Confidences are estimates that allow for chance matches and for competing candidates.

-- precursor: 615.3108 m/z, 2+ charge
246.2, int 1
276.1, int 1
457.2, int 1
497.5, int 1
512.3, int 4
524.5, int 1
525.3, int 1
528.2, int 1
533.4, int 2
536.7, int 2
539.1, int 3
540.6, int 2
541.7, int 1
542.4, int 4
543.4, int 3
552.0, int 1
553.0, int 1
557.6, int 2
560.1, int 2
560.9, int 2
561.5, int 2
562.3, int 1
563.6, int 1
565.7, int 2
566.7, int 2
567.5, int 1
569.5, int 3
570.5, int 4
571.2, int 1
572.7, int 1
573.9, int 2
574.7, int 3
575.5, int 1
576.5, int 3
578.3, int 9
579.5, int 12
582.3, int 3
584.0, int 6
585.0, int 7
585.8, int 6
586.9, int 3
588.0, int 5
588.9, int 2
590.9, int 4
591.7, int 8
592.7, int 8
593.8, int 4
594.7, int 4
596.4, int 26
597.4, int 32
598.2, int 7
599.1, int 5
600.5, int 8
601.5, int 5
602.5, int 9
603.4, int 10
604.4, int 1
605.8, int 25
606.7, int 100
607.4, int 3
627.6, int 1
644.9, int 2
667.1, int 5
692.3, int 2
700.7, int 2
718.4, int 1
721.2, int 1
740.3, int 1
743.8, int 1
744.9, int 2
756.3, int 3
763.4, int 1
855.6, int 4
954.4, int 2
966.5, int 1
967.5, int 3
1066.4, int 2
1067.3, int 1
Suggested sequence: QFVVEDHEVK
Match probability: 99%
Modified residues: none | Chemical formula: C55H84N14O18 | Calculated mass: 1228.6088 Da | Precursor error: -1.4 ppm | Intensity explained: 30% | Backbone bonds with an ion: 3 of 9 | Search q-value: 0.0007 | From protein: Protein SEY1 (SEY1, Q99287) | Position in protein: 751-760 | Protein's organism: Saccharomyces cerevisiae | Order not shown by the fragments: Q1-V4, H7-K10
Fragment matches: y4 at 512.3; b5 at 603.4; b5 13C at 604.4; prec-18^2+ at 606.7; y6 at 756.3; b8-17 at 967.5; b9-17 at 1066.4; b9-17 13C at 1067.3

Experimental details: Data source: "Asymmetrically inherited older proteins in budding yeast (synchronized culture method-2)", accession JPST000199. The material is from Saccharomyces cerevisiae. Digest: trypsin. Measured on LTQ Orbitrap. Fragment tolerance: 0.5 m/z.